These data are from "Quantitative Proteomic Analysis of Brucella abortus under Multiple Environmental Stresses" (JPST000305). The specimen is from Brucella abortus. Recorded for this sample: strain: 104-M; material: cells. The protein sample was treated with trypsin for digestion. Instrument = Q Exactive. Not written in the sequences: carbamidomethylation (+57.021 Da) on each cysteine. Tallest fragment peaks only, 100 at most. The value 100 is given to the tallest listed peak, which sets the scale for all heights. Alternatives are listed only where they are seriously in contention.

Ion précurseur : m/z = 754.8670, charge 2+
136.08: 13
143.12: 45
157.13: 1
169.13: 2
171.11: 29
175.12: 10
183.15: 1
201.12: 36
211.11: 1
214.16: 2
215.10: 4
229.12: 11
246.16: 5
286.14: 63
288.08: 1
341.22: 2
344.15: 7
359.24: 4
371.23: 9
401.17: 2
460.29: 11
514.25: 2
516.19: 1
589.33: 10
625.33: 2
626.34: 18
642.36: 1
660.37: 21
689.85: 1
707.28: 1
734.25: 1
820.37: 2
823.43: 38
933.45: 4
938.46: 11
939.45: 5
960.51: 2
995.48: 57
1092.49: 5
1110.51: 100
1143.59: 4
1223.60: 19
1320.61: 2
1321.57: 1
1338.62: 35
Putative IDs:
#1 AVDIDGDYAETLAR: confident
Mods: none
Molecular formula: C64H101N17O25
Cleavages seen: 12 of 13
From protein: Phosphate ABC transporter, phosphate-binding protein (BruAb1_2113, Q57AC5)
Protein positions: 223-236
Neutral mass: 1507.719 Da
Residues whose order the peaks leave open: A1-V2
What each peak is:
136.08  immonium Y
143.12  a2
171.11  b2
175.12  y1
201.12  internal DI-CO
215.10  internal VD
229.12  internal DI
246.16  y2
286.14  b3
288.08  internal DGD
344.15  internal DID
359.24  y3
401.17  internal DIDG
460.29  y4
514.25  b5
589.33  y5
642.36  y6-H2O
660.37  y6
823.43  y7
938.46  y8
995.48  y9
1092.49  y10-H2O
1110.51  y10
1223.60  y11
1320.61  y12-H2O
1338.62  y12
Probable second peptide in the scan: DSYPILINDESDK, charge 2, m/z 754.86; its peaks: y6 707.28, y7 820.37, y8 933.45, y10 1143.59